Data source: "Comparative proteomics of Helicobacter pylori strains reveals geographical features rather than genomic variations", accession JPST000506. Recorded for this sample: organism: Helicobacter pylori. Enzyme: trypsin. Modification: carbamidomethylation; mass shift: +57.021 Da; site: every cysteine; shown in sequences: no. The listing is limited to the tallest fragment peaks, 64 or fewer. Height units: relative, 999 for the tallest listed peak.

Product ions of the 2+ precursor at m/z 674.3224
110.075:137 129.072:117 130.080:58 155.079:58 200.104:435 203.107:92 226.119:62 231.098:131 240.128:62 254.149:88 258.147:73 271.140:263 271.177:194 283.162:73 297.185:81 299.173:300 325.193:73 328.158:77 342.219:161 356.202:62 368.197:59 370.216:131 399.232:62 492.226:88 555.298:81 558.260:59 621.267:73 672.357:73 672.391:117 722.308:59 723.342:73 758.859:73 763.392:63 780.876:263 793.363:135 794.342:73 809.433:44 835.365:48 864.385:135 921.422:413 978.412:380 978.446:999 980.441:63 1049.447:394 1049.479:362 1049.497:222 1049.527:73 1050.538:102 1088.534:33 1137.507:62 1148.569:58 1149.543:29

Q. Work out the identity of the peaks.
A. 978.446 -> y10 | 200.104 -> b3 | 921.422 -> y9 | 1049.479 -> y11 | 299.173 -> b4 | 271.177 -> a4 | 864.385 -> y8 | 793.363 -> y7 | 370.216 -> b5 | 492.226 -> y4 | 555.298 -> b8 | 258.147 -> y2-H2O | 621.267 -> y5 | 1148.569 -> y12

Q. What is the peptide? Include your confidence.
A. GAAVAGGATAESEEK (very high, 99%)

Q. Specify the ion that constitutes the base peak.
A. m/z: 978.446 | Ion: y10 | Description: the last 10 residues (GGATAESEEK), charge 1+